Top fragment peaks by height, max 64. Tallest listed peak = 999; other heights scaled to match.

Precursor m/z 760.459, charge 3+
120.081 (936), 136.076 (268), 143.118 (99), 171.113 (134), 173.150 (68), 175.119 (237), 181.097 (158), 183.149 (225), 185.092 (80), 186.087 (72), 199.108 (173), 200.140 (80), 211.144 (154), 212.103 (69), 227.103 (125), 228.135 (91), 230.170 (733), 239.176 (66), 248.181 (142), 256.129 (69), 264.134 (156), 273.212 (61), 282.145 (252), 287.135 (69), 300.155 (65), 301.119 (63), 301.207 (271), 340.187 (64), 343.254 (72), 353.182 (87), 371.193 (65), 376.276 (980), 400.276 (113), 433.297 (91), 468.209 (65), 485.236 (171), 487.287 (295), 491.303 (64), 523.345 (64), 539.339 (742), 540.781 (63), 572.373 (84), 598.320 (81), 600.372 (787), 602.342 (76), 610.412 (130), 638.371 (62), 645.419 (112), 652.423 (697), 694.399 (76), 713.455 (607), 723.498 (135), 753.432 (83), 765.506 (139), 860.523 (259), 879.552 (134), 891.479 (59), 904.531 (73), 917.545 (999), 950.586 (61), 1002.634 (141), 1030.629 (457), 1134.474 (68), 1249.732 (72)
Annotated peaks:
mz,ion
376.276,y1 +K(tmt)
539.339,y2 +Y
652.423,y3 +L
765.506,y4 +I
879.552,y5 +N
950.586,y6 +A
1249.732,y9 +PTT
301.207,b1 +(tmt)-A
487.287,b2 +W
600.372,b3 +L
713.455,b4 +I
860.523,b5 +F
917.545,b6 +G
1030.629,b7 +I
273.212,a1
572.373,a3
1002.634,a7
143.118,int GI-CO
171.113,int GI
181.097,int PT-H2O
183.149,int IP-CO
186.087,int AN
199.108,int PT
200.140,int NI-CO
211.144,int IP
228.135,int NI
282.145,int PTT-H2O
287.135,int TAN
300.155,int PTT
371.193,int PTTA
485.236,int PTTAN
598.320,int PTTANI
120.081,Imm-F
136.076,Imm-Y
230.170,whole tag
Ranking:
* (tmt)-AWLIFGIPTTANILYK(tmt) | 99%
Elemental formula: C106[13C]8H177N21[15N]2O25 | Calculated monoisotopic mass: 2278.3495 Da | Share of listed intensity explained: 80% | Source protein: Ferredoxin--NADP reductase (Synpcc7942_0978, Q31PL1) | Location: 287-302 | Measured neutral mass: 2278.355 Da | Order not shown by the fragments: P8-T10

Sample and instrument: The sample was prepared from Synechococcus elongatus PCC 7942 = FACHB-805. The sample: strain: PCC 7942. The digesting enzyme was trypsin. Note that the instrument was Q Exactive HF.